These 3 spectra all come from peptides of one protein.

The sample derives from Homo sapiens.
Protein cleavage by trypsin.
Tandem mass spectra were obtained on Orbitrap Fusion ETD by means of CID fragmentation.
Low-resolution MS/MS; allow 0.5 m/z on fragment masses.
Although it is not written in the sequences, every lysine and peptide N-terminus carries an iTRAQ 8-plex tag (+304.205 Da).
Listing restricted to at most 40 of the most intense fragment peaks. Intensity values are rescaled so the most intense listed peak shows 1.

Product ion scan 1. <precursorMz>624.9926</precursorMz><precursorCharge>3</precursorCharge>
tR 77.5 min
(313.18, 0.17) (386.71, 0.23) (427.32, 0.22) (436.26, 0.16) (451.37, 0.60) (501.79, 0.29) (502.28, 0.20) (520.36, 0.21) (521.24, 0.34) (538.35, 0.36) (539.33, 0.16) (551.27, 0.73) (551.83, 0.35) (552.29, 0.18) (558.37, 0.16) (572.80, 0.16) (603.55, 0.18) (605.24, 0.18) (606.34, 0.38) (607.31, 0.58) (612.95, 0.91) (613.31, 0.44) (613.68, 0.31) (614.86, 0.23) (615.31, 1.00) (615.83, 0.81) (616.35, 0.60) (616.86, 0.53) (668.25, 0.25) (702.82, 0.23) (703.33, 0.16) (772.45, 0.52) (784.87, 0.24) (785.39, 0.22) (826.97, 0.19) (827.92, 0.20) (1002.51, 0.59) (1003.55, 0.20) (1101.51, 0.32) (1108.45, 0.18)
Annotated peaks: 313.18 y3^2+; 386.71 y4^2+; 436.26 y5^2+; 451.37 y1; 501.79 b7^2+; 520.36 y2-18; 538.35 y2; 551.27 b8^2+; 615.83 b9-18^2+; 668.25 b10^2+ or y10^2+; 702.82 b11-18^2+; 772.45 y4; 1002.51 b7; 1003.55 b7 isotope; 1101.51 b8
Peptide: AYGGAYDVM[Oxidation]SSK 99%

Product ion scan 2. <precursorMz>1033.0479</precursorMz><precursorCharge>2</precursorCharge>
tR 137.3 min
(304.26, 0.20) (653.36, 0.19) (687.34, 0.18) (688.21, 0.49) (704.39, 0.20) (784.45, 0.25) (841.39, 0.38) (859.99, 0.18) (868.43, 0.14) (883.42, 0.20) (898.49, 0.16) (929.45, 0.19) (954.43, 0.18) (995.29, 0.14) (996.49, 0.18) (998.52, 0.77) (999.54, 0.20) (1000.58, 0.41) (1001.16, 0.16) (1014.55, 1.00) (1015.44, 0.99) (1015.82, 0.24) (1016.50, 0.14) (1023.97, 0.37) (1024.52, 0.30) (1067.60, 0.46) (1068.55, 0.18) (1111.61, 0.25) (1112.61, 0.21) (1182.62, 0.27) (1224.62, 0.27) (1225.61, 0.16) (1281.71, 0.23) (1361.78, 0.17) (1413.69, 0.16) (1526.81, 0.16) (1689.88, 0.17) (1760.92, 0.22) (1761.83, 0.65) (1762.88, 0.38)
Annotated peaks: 304.26 y2; 653.36 b3; 687.34 y6-17; 704.39 y6; 784.45 b4; 841.39 y7; 883.42 b5; 954.43 y8; 998.52 b6; 999.54 b6 isotope; 1023.97 precursor-18^2+; 1067.60 y9; 1068.55 y9 isotope; 1111.61 b7; 1112.61 b7 isotope; 1182.62 y10; 1224.62 b8; 1225.61 b8 isotope; 1281.71 y11; 1361.78 b9; 1526.81 y13; 1689.88 y14; 1761.83 b13; 1762.88 b13 isotope
Peptide: AYNMVDIIHSVVDER 90%

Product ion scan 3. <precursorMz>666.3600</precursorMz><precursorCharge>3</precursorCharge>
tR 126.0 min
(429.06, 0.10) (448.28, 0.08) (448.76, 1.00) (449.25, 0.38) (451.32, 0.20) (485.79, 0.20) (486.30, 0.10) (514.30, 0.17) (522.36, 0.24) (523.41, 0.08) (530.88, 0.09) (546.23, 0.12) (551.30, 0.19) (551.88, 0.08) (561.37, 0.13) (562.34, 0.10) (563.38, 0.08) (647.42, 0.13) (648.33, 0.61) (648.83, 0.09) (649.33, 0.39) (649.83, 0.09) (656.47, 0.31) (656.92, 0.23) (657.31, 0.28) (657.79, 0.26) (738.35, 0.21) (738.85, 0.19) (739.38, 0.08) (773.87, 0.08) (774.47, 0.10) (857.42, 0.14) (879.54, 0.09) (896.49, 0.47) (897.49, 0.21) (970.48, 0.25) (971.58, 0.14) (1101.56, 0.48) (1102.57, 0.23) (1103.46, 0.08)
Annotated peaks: 448.76 y5^2+; 451.32 y1; 485.79 b5^2+; 514.30 y6^2+; 522.36 y2; 523.41 y2 isotope; 551.30 b6^2+; 656.92 b8^2+; 738.35 b9^2+; 857.42 b4; 896.49 y5; 897.49 y5 isotope; 970.48 b5; 971.58 b5 isotope; 1101.56 b6; 1102.57 b6 isotope
Peptide: EFFEIMPNYAK 99%

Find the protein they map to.
Propionyl-CoA carboxylase beta chain, mitochondrial (PCCB, P05166).

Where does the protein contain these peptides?
AYNMVDIIHSVVDER (313-327), EFFEIMPNYAK (328-338), AYGGAYDVMSSK (434-445).

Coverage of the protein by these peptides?
38 of 539 residues, which is 7%.